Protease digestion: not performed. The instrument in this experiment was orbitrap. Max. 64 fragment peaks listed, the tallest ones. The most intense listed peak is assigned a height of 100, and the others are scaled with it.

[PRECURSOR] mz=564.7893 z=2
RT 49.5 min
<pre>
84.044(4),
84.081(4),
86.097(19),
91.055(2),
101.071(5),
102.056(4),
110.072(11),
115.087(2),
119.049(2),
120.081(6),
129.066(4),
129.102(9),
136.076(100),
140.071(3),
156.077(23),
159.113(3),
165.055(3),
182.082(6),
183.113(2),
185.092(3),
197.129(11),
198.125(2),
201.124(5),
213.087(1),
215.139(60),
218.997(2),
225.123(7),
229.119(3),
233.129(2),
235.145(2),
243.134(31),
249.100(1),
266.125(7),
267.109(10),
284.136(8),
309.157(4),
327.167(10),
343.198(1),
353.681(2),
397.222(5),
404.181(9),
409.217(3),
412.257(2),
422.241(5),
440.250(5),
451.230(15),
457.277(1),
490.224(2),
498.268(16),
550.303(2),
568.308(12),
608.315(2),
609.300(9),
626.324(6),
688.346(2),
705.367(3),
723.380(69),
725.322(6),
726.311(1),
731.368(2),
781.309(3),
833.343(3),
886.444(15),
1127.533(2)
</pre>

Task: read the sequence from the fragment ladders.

The neutral mass is 1127.564 Da for the 2+ precursor at m/z 564.7893.

In the y series, reading runs from the C-terminus and begins at water plus a proton (19.018):
y1 156.077: +137.059 = H
y2 284.136: +128.059 = Q
y3 397.222: +113.086 = L/I
y4 498.268: +101.046 = T
y5 626.324: +128.056 = Q
y6 723.380: +97.056 = P
y7 886.444: +163.064 = Y
Step from the last y ion to MH+: 242.13 = a mass that would fit E + L/I, or K + N

Combined: <242.13>YPQTLQH. These steps give only the mass of each gap. Mass does not tell L from I, so L stands for either.

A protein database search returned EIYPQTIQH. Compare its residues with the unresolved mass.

242.13 Da is EI, whose residues add up to 242.127.
The whole peptide comes to 1127.561 Da, against 1127.564 measured.

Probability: 0.99
Assigned peaks:
mz,ion
84.044,imm E-H2O
86.097,imm L/I
101.071,imm Q
102.056,a1
110.072,imm H
136.076,imm Y
156.077,y1
215.139,a2
225.123,b2-H2O
243.134,b2
266.125,y2-H2O
267.109,y2-NH3
284.136,y2
309.157,internal-PQT-H2O
327.167,internal-PQT
343.198,internal-QTI
353.681,y6-NH3²⁺
397.222,y3
440.250,internal-PQTI
498.268,y4
568.308,internal-PQTIQ
608.315,y5-H2O
609.300,y5-NH3
626.324,y5
705.367,y6-H2O
723.380,y6
886.444,y7